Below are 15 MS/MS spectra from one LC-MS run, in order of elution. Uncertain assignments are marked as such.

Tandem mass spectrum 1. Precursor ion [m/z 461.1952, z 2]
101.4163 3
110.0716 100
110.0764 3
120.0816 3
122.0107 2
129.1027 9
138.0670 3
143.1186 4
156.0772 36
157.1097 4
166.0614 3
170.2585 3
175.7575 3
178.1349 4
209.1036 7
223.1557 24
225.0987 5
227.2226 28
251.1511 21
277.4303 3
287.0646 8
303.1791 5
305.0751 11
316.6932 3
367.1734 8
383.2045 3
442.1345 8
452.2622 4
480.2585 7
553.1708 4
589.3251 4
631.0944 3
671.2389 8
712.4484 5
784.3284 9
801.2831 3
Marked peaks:
mz,ion
110.0716,H immonium
138.0670,y1-H2O
156.0772,y1
223.1557,a2
251.1511,b2
287.0646,y2-H2O
305.0751,y2
367.1734,int TQH
442.1345,y3
452.2622,a4
480.2585,b4
553.1708,y4-NH3
671.2389,y5
784.3284,y6
Proposed sequence: HLTQHC[+45.9877]H (0.85)
Protein: Golgi apparatus protein 1 (glg1a, A0A8M1PU45)

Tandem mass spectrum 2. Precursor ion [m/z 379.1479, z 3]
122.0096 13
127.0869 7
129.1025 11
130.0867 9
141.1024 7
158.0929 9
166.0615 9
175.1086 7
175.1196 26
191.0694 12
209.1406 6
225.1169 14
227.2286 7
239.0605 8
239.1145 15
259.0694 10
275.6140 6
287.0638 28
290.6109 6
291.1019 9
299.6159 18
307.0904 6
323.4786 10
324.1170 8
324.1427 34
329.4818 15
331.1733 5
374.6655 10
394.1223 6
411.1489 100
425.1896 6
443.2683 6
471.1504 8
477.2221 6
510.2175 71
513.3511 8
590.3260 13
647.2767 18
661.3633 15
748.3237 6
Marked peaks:
mz,ion
122.0096,a1
158.0929,y1-NH3
175.1196,y1
239.1145,int HT
259.0694,a2
287.0638,b2
307.0904,y2-NH3
324.1170,y2
324.1427,y5^2
329.4818,y8^3
374.6655,y6^2
394.1223,y3-NH3
411.1489,y3
425.1896,y7^2
471.1504,b4-H2O
477.2221,int HTTH
510.2175,y4
647.2767,y5
748.3237,y6
Proposed sequence: C[+45.9877]HTTHVSC[+45.9877]R (0.90)
Protein: Elongation factor 1-alpha (eef1a1l3, Q7ZWA1)

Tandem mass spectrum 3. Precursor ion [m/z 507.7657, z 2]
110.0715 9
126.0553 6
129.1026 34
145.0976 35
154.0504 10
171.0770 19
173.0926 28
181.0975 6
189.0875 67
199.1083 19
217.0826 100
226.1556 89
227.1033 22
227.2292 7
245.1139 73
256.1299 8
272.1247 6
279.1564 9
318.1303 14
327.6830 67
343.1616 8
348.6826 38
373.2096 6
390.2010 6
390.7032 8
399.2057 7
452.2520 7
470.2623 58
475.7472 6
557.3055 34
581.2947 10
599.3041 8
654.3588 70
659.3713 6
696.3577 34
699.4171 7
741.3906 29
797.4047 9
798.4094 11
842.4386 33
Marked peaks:
mz,ion
145.0976,a2
173.0926,b2
256.1299,b3-H2O
279.1564,y5^2
327.6830,y6^2
343.1616,b4-H2O
557.3055,y5
654.3588,y6
741.3906,y7
842.4386,y8
Proposed sequence: TATSPPTSPR (0.85)
Modifications: none | Molecular formula: C42H71N13O16 | Protein: Signal recognition particle subunit SRP72 (srp72, A0AC58H971) | Order not shown by the fragments: T1-A2, P6-R10

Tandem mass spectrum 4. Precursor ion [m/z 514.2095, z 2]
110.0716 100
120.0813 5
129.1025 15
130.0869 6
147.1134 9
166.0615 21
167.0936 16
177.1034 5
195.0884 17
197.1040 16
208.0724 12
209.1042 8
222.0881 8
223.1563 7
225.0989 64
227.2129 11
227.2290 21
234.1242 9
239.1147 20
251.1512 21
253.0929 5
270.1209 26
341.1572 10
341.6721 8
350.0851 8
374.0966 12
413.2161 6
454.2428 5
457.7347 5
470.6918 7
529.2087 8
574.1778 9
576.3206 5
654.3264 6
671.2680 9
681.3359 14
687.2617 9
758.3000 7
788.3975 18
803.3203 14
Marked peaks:
mz,ion
110.0716,H immonium
197.1040,a2
209.1042,int AH
225.0989,b2
253.0929,y2-NH3
270.1209,y2
341.1572,y3
350.0851,int C[+45.9877]AE
374.0966,b3
454.2428,y4
470.6918,y8^2
574.1778,b5
654.3264,y6
687.2617,b6
758.3000,b7
803.3203,y7
Proposed sequence: SHC[+45.9877]AEIAHN (0.90)
Protein: 60S ribosomal protein L32 (rpl32, Q24JV1)

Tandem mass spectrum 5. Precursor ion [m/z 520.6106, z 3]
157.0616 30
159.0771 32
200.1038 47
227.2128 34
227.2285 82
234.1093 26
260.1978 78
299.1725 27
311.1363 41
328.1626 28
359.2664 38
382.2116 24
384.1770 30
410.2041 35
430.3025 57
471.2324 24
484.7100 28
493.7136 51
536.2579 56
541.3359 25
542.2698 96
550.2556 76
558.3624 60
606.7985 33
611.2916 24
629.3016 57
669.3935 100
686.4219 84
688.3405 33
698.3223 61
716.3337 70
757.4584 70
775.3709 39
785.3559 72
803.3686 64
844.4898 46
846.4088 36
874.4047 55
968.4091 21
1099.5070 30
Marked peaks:
mz,ion
159.0771,int SA
200.1038,b2
260.1978,y2
299.1725,int QAV
328.1626,int AQQ
359.2664,y3
430.3025,y4
471.2324,int QR[+14.0157]GD
541.3359,y5-NH3
542.2698,b5
558.3624,y5
611.2916,b6-H2O
629.3016,b6
669.3935,y6-NH3
686.4219,y6
688.3405,a7
698.3223,b7-H2O
716.3337,b7
757.4584,y7
775.3709,a8
785.3559,b8-H2O
803.3686,b8
844.4898,y8
846.4088,a9
874.4047,b9
Proposed sequence: AQR[+14.0157]GDSSSAQQAVLK (0.60); AQRGD[+14.0157]SSSAQQAVLK (0.25)
Protein: Zgc:55673 protein (lsm14b, A8E580)

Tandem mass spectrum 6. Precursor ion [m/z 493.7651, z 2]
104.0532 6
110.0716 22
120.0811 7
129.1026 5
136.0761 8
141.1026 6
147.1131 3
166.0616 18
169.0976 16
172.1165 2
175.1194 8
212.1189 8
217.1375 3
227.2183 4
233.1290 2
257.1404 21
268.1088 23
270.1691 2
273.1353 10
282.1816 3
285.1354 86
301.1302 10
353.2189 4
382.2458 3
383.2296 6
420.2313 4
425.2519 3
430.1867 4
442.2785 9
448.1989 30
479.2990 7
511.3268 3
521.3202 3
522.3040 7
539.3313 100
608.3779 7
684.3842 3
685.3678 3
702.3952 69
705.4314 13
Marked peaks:
mz,ion
110.0716,H immonium
120.0811,F immonium
136.0761,Y immonium
175.1194,y1
257.1404,a2
270.1691,y5^2
273.1353,int HY-CO
285.1354,b2
301.1302,int HY
420.2313,y7^2
425.2519,y4-NH3
430.1867,b3-H2O
442.2785,y4
448.1989,b3
522.3040,y5-NH3
539.3313,y5
685.3678,y6-NH3
702.3952,y6
Proposed sequence: FHYPPLGR (0.99)
Modifications: none | Molecular formula: C48H67N13O10 | Protein: Elongation factor 1-alpha (eef1a1l3, Q7ZWA1) | Termini: one end was not made by the enzyme | Order not shown by the fragments: P5-G7

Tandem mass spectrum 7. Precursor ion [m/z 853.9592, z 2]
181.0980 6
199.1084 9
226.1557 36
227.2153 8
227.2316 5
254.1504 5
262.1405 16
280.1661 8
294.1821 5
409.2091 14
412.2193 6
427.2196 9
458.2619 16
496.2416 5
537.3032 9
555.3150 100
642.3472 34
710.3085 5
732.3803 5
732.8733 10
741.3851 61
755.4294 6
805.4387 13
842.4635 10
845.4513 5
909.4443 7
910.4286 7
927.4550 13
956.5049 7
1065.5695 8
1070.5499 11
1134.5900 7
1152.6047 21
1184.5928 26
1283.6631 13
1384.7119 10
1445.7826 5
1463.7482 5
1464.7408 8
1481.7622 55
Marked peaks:
mz,ion
181.0980,int PT-H2O
199.1084,int PT
226.1557,b2
262.1405,y2
294.1821,int PPV
409.2091,int PPVD
412.2193,int PTVN
458.2619,y4
537.3032,y5-H2O
555.3150,y5
642.3472,y6
732.3803,y14-H2O^2
732.8733,y14-NH3^2
741.3851,y14^2
755.4294,y7
805.4387,y15^2
842.4635,y8
845.4513,parent-NH3^2
956.5049,y9
1065.5695,b10
1070.5499,y10
1134.5900,b11-H2O
1152.6047,b11
1184.5928,y11
1283.6631,y12
1384.7119,y13
1445.7826,b14
1463.7482,y14-H2O
1464.7408,y14-NH3
1481.7622,y14
Proposed sequence: PKPTVNNNSISPPVDK (0.99)
Modifications: none | Molecular formula: C74H123N21O25 | Protein: Eukaryotic translation initiation factor 4E-binding protein 1 (eif4ebp1, Q6PFS8) | Termini: one end was not made by the enzyme | Order not shown by the fragments: P13-V14, D15-K16

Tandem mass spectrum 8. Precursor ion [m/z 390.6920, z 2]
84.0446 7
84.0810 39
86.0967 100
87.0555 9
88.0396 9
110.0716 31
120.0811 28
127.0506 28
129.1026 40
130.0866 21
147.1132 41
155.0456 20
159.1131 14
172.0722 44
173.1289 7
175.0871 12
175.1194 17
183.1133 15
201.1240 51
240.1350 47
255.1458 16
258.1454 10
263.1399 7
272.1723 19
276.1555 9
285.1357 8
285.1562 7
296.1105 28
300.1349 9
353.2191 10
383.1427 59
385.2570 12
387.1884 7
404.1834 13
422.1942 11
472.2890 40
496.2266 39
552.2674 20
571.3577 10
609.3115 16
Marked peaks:
mz,ion
84.0810,K-NH3 immonium
86.0967,L/I immonium
87.0555,N immonium
129.1026,y1-H2O
130.0866,y1-NH3
147.1132,y1
155.0456,b2-NH3
172.0722,b2
173.1289,int LS-CO
183.1133,int LS-H2O
201.1240,int LS
285.1562,b3
296.1105,y2
383.1427,y3
496.2266,y4
609.3115,y5
Proposed sequence: GNILSC[+45.9877]K (0.90)

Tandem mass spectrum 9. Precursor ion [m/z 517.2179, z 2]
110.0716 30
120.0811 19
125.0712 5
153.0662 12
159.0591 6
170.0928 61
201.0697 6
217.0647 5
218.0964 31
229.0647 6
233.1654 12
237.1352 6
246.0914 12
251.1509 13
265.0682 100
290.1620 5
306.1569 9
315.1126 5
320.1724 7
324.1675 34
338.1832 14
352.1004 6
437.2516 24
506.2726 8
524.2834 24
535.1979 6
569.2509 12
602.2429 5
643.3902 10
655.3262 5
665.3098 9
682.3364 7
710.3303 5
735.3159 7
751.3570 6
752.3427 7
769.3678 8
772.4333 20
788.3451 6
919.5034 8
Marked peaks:
mz,ion
110.0716,H immonium
218.0964,a2
229.0647,b2-NH3
237.1352,int VH
246.0914,b2
251.1509,int HL
265.0682,y2
306.1569,int SVH-H2O
315.1126,b3-H2O
320.1724,int HLS-H2O
324.1675,int SVH
338.1832,int HLS
352.1004,y3
437.2516,int SVHL
569.2509,b5
602.2429,y5
665.3098,b6-NH3
682.3364,b6
751.3570,b7-H2O
752.3427,b7-NH3
769.3678,b7
788.3451,y7
Proposed sequence: NMSVHLSPC[+45.9877] (0.90)

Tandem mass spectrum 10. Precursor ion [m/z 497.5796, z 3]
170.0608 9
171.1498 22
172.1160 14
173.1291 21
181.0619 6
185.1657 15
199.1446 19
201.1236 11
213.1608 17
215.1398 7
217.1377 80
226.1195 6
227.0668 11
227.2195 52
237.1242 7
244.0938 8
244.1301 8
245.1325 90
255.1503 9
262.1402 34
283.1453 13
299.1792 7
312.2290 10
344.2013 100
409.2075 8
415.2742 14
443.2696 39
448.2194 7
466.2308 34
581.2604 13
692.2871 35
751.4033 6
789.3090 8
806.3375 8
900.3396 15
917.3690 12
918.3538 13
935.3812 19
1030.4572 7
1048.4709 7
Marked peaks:
mz,ion
171.1498,int VV-CO
185.1657,int IV-CO
199.1446,int VV
213.1608,int IV
217.1377,a2
227.0668,int ED[-18.0106]
244.0938,int QD
244.1301,y2-H2O
245.1325,b2
262.1402,y2
312.2290,int IVV
344.2013,b3
409.2075,y3
415.2742,a4
443.2696,b4
448.2194,y4-H2O
466.2308,y4
581.2604,y5
692.2871,y6-NH3
789.3090,y7-NH3
806.3375,y7
917.3690,y8-H2O
918.3538,y8-NH3
935.3812,y8
1030.4572,y9-H2O
1048.4709,y9
Proposed sequence: MIVVIED[-18.0106]QDGFDK (0.85); MIVVIE[-18.0106]DQDGFDK (0.05)
Modifications: dehydration on D7 | Molecular formula: C66H103N15O22S | Protein: Thioredoxin (txna, Q7ZUI4) | Order not shown by the fragments: M1-I2, D7-Q8, D12-K13

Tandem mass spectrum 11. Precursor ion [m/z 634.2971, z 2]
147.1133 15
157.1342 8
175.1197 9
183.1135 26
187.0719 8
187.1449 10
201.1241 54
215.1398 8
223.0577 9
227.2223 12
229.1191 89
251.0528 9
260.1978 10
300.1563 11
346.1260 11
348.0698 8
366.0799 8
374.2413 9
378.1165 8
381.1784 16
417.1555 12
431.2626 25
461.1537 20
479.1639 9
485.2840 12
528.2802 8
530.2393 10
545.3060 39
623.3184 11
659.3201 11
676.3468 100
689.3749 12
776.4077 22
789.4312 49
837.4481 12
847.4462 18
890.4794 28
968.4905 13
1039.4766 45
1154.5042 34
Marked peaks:
mz,ion
147.1133,y1
187.1449,int TI-CO
201.1241,a2
215.1398,int TI
223.0577,int C[+45.9877]T-CO
229.1191,b2
251.0528,int C[+45.9877]T
260.1978,y2
348.0698,int DC[+45.9877]T-H2O
366.0799,int DC[+45.9877]T
374.2413,y3
378.1165,b3
417.1555,int MNGN
431.2626,y4
461.1537,b4-H2O
479.1639,b4
528.2802,y5-NH3
545.3060,y5
659.3201,y6-NH3
676.3468,y6
789.4312,y7
890.4794,y8
1039.4766,y9
1154.5042,y10
Proposed sequence: LDC[+45.9877]TIMNGNLK (0.90)

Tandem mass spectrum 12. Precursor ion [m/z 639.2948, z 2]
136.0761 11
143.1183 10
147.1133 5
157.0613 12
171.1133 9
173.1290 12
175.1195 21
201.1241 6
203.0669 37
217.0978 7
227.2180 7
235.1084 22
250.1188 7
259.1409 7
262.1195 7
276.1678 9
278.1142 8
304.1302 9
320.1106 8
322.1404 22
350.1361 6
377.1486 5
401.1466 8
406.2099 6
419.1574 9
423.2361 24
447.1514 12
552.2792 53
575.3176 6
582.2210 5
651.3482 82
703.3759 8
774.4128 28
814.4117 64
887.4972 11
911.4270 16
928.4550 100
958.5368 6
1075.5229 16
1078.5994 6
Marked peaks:
mz,ion
136.0761,Y immonium
175.1195,y1
203.0669,b2
250.1188,int NY-CO
259.1409,y2-NH3
262.1195,int FN
276.1678,y2
278.1142,int NY
322.1404,a3
350.1361,b3
377.1486,int N[+0.9840]FN
406.2099,y3-NH3
423.2361,y3
447.1514,b4-NH3
552.2792,y4
651.3482,y5
814.4117,y6
911.4270,y7-NH3
928.4550,y7
1075.5229,y8
Proposed sequence: SN[+0.9840]FNYVEFTR (0.95)
Modifications: deamidation on N2 | Molecular formula: C58H80N14O19 | Protein: Myosin, light chain 12, genome duplicate 1 (myl12.1, Q6PHJ8) | Order not shown by the fragments: S1-N2

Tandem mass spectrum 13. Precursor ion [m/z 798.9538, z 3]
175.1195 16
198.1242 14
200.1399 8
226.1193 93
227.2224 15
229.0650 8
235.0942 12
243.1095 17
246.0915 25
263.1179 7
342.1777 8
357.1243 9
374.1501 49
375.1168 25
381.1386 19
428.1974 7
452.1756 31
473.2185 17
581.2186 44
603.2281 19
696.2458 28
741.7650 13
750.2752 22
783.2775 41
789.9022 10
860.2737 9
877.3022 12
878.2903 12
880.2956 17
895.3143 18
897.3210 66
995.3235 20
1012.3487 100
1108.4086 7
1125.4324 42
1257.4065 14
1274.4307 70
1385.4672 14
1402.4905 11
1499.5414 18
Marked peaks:
mz,ion
175.1195,y1
198.1242,int PQ-CO
226.1193,int PQ
229.0650,b2-NH3
243.1095,int NQ
246.0915,b2
342.1777,int NQV
357.1243,b3-NH3
374.1501,b3
375.1168,int PQC[+45.9877]
381.1386,y3
452.1756,y4
473.2185,b4
581.2186,y5
603.2281,int PQC[+45.9877]LD
696.2458,y6
741.7650,y13-NH3^2
750.2752,y13^2
783.2775,y7
877.3022,b8-H2O
878.2903,b8-NH3
880.2956,y8-NH3
895.3143,b8
897.3210,y8
995.3235,y9-NH3
1012.3487,y9
1108.4086,y10-NH3
1125.4324,y10
1257.4065,y11-NH3
1274.4307,y11
1385.4672,y12-NH3
1402.4905,y12
1499.5414,y13
Proposed sequence: MNQVC[+45.9877]DGTPQC[+45.9877]LDNSDEAGC[+45.9877]R at M+1 (0.90)
Protein: Uncharacterized protein si:dkey-88l16.3 isoform X1 (si:dkey-88l16.3, A0AC58GLH5)

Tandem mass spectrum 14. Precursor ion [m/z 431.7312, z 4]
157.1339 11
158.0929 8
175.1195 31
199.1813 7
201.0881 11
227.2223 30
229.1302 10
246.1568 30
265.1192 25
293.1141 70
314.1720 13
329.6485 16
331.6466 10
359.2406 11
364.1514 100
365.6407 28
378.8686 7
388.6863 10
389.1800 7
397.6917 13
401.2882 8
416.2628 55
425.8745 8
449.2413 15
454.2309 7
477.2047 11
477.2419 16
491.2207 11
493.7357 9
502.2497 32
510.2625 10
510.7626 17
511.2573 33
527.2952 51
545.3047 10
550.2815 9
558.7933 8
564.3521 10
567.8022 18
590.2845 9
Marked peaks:
mz,ion
158.0929,y1-NH3
175.1195,y1
201.0881,int EA
229.1302,y2-NH3
246.1568,y2
265.1192,a2
293.1141,b2
314.1720,int EAL
359.2406,y3
364.1514,b3
388.6863,y7-H2O^2
389.1800,y7-NH3^2
397.6917,y7^2
416.2628,y4
454.2309,y8^2
502.2497,y10-H2O^2
511.2573,y10^2
558.7933,y11-H2O^2
567.8022,y11^2
Proposed sequence: YEALLLGGLPQEGLAR with an aluminium ion in place of three protons (+23.958 Da) (unlocalised) (0.90)

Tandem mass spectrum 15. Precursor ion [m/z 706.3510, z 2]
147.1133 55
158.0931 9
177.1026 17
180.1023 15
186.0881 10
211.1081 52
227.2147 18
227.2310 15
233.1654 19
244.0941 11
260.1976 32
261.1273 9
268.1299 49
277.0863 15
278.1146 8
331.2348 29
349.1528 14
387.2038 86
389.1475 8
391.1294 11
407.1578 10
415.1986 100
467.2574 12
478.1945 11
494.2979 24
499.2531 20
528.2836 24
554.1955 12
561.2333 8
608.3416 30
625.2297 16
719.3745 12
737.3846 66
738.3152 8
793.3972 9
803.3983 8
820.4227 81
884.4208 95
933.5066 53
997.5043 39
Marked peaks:
mz,ion
147.1133,y1
211.1081,b2
244.0941,int EN
260.1976,y2
261.1273,int LM[+15.9949]
268.1299,b3
277.0863,int M[+15.9949]E
278.1146,int NY
331.2348,y3
349.1528,int NYA
387.2038,a4
389.1475,int ENY-H2O
391.1294,int M[+15.9949]EN
407.1578,int ENY
415.1986,b4
467.2574,y8-CH4SO^2
478.1945,int ENYA
494.2979,y4
499.2531,y8^2
528.2836,b5
554.1955,int M[+15.9949]ENY
608.3416,y5
719.3745,y6-H2O
737.3846,y6
820.4227,y7-CH4SO
884.4208,y7
933.5066,y8-CH4SO
997.5043,y8
Proposed sequence: LN[-17.0265]GFLM[+15.9949]ENYALK (0.75)

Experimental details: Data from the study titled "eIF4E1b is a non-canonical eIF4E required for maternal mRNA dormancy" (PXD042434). The sample was obtained from Danio rerio. The proteins had been digested by trypsin. Note that fragmentation was by HCD.